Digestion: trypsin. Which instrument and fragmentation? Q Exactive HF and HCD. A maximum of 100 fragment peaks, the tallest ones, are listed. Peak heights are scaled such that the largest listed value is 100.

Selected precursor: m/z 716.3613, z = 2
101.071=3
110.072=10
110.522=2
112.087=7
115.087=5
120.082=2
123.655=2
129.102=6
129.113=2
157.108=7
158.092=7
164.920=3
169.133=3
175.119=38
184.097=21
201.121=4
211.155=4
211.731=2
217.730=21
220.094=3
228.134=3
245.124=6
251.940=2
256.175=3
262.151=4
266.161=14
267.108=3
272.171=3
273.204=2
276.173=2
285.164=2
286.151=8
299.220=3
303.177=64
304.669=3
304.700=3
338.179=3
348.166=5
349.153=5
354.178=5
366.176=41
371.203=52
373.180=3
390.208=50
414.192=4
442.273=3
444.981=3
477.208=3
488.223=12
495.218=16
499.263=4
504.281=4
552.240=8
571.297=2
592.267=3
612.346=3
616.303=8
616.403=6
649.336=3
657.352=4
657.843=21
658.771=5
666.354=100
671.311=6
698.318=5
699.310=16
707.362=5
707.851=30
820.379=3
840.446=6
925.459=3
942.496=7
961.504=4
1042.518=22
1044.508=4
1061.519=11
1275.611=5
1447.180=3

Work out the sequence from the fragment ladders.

The precursor, m/z 716.3613 with charge state 2+, has neutral mass 1430.708 Da.

The y series goes from the C-terminus, and its starting value is water plus a proton (19.018):
y1 175.119: +156.101 = R
y2 262.151: +87.032 = S
y3 390.208: +128.057 = Q
y5 592.267: +202.059 = a gap that may be A + M, or D + S (this step gives no order)
y ion 820.379: +228.112 = a gap that may be D + L/I, or E + V, or M + P (this step gives no order)
y ion 1061.519: +241.140 = a gap that may be L/I + Q (this step gives no order)
y ion 1275.611: +214.092 = a gap that may be D + V (this step gives no order)
Difference between MH+ and the last y ion: 156.10 = R

b series (read from the N-terminus; start 1.007, a proton):
b2 256.175: +255.168 = a gap that may be R + V (this step gives no order)
b3 371.203: +115.028 = D
b4 499.263: +128.060 = Q
b5 612.346: +113.083 = L/I
b ion 1042.518: +430.172 = a gap (residues unknown)
Last b ion to MH+ minus water: 371.19 = a gap (residues unknown)

The complement of y 1275.611 lies 99.06 from b 256.175: V

So far the sequence reads RVDQL(228.112 Da)(202.059 Da)QSR, with masses in place of the unread parts. Leu and Ile weigh the same, so both are written L.

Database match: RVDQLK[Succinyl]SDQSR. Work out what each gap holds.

- K[Succinyl]: calculated 228.111, observed 228.112
- SD: calculated 202.059, observed 202.059
Calculated mass 1430.711 Da; observed 1430.708 Da.

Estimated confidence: very high
Ion assignments: 101.071 (imm. Q) | 112.087 (imm. R-NH3) | 129.113 (a1) | 157.108 (y1-H2O) | 158.092 (y1-NH3) | 175.119 (y1) | 245.124 (y2-NH3) | 256.175 (b2) | 262.151 (y2) | 354.178 (b3-NH3) | 371.203 (b3) | 373.180 (y3-NH3) | 390.208 (y3) | 499.263 (b4) | 592.267 (y5) | 612.346 (b5) | 707.362 (p-H2O 2+) | 707.851 (p-NH3 2+) | 820.379 (y6) | 1042.518 (b8) | 1061.519 (y8) | 1275.611 (y10)